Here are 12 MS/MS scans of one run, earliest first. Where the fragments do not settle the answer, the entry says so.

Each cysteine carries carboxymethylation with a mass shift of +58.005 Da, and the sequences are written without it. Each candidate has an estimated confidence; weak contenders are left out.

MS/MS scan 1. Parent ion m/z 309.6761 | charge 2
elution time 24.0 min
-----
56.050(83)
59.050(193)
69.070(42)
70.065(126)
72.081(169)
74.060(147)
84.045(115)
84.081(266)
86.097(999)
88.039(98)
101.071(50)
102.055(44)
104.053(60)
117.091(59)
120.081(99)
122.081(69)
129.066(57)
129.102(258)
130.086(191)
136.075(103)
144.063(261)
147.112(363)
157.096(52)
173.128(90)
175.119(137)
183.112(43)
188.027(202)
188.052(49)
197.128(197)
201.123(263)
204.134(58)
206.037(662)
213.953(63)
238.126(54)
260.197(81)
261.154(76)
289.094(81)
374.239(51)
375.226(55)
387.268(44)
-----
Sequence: unknown
Observed mass: 617.338 Da

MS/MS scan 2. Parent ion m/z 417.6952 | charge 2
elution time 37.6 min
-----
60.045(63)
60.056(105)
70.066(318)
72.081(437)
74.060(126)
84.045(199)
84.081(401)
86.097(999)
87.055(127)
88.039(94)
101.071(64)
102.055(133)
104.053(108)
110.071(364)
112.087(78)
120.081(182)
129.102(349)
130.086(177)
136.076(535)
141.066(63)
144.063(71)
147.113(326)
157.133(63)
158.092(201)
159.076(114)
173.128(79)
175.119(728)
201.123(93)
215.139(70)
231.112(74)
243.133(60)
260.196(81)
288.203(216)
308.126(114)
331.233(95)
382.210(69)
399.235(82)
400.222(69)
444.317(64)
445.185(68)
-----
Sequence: no peptide assigned
Observed mass: 833.376 Da

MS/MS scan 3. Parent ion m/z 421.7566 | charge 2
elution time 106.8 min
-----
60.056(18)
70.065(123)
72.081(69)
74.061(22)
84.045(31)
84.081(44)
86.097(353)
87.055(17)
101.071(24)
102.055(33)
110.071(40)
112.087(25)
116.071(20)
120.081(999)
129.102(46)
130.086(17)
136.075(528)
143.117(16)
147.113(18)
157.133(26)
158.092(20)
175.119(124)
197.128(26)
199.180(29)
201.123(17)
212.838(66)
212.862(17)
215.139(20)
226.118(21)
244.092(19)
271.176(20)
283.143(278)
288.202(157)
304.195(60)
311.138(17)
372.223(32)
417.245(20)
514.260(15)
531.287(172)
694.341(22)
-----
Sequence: unknown
Observed mass: 841.499 Da

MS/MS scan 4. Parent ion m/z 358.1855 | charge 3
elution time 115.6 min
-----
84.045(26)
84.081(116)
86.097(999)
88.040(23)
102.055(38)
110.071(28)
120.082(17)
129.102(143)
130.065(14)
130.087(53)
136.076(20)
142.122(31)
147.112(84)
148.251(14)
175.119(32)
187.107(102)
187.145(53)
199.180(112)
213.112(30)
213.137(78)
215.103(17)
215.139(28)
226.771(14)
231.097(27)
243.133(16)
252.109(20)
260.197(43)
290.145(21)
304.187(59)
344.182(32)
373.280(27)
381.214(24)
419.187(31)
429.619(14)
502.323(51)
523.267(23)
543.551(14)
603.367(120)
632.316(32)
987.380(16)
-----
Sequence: no peptide assigned
Observed mass: 1071.535 Da

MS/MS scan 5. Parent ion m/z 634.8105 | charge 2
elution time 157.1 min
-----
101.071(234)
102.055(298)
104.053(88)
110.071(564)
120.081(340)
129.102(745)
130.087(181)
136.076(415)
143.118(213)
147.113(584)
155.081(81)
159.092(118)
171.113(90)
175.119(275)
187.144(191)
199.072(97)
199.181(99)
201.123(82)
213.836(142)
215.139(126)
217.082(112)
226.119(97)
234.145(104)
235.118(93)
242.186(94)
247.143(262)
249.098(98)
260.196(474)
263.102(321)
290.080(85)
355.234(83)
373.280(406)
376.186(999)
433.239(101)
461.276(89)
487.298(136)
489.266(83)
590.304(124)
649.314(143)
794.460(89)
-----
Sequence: not identified
Observed mass: 1267.606 Da

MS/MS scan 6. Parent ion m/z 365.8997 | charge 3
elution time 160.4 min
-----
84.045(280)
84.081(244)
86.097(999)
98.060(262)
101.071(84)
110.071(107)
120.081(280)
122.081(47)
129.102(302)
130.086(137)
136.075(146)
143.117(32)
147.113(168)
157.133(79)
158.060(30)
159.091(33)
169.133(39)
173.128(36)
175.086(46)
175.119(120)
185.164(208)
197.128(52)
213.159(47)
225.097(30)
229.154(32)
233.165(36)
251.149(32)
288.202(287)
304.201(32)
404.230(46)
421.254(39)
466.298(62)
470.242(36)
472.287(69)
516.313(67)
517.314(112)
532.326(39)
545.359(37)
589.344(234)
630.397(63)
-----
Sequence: unknown
Observed mass: 1094.677 Da

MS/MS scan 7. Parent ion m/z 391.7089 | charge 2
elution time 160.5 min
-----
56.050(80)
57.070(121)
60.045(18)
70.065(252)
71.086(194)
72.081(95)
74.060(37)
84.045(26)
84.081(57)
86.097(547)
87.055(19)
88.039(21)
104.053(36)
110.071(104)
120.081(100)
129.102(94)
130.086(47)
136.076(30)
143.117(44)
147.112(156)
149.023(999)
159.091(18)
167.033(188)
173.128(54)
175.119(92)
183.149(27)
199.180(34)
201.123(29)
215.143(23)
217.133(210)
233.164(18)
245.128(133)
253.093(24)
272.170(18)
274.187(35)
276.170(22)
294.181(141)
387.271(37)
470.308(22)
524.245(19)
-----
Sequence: unidentified
Observed mass: 781.403 Da

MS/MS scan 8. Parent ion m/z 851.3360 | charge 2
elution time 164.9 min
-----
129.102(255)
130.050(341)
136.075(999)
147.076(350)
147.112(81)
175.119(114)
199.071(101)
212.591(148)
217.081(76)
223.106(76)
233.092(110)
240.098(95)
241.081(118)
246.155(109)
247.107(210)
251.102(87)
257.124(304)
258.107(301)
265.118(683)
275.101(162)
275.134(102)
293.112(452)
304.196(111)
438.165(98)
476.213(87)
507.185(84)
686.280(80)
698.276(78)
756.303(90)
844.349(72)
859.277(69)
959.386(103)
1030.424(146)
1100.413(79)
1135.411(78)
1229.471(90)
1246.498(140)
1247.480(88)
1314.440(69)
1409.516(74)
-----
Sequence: not identified
Observed mass: 1700.657 Da

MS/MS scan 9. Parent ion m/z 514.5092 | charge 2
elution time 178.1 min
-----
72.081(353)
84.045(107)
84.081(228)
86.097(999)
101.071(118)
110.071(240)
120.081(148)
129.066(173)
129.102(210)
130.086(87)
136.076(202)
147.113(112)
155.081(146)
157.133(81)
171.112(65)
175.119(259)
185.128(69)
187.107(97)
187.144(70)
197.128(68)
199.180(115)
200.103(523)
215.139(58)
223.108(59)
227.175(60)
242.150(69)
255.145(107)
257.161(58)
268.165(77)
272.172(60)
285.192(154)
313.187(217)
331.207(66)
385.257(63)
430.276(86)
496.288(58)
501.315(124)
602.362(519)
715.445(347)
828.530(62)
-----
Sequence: no peptide assigned
Observed mass: 1027.004 Da
Part of the spectrum fits: GAALITAVGVR/2 at m/z 514.32, with b2 129.066, y1 175.119, b3 200.103, b4 313.187, y3 331.207, y4 430.276, y5 501.315, y6 602.362, y7 715.445, y8 828.530

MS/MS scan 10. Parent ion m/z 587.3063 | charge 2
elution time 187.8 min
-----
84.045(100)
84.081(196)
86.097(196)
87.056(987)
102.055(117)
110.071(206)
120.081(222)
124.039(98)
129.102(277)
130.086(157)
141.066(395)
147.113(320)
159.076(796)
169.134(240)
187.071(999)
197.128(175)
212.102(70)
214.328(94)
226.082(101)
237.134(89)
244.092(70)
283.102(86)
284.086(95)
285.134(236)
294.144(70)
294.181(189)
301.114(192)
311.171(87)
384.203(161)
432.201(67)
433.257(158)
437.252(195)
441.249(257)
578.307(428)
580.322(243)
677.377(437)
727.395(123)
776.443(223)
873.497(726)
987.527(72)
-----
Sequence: EGGGPPKKM(ox)EK (0.55); or anything else (0.45)
Observed mass: 1172.598 Da
Assignments:
m/z 84.045: immonium E-H2O
m/z 84.081: immonium K-NH3
m/z 102.055: a1
m/z 129.102: y1-H2O
m/z 130.086: y1-NH3
m/z 147.113: y1
m/z 159.076: a2
m/z 187.071: b2
m/z 212.102: int GGP
m/z 226.082: b3-H2O
m/z 244.092: b3
m/z 283.102: b4-H2O
m/z 301.114: b4
m/z 437.252: y7++
m/z 987.527: y9

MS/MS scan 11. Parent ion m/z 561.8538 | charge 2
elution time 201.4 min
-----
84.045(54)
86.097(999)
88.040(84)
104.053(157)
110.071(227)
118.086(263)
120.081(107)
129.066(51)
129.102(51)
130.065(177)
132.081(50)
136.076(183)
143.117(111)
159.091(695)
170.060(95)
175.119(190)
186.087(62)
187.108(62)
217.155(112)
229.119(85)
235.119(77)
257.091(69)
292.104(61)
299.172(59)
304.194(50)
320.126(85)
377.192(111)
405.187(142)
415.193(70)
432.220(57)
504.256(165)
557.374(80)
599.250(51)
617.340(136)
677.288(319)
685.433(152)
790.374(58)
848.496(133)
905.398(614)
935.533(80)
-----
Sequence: unknown
Observed mass: 1121.693 Da

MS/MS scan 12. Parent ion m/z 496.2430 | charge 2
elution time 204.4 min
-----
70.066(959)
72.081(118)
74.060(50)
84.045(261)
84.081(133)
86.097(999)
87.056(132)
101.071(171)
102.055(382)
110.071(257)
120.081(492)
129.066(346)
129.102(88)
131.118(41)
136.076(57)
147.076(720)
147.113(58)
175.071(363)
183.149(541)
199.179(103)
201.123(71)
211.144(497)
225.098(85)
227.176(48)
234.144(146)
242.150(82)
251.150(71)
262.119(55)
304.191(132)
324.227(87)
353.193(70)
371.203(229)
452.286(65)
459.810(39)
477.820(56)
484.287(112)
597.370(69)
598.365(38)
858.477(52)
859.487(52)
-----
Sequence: unassigned
Observed mass: 990.471 Da

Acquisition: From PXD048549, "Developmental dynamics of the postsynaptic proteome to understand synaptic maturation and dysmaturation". Organisms in this study: Callithrix jacchus and Mus musculus. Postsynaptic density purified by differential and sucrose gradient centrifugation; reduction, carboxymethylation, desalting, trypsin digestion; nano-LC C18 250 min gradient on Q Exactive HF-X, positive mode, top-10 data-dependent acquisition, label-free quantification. Recorded for this sample: health: normal; time: adult; extract: postsynaptic density fraction. Enzyme: trypsin. Instrument = Q Exactive HF-X; fragmentation = HCD.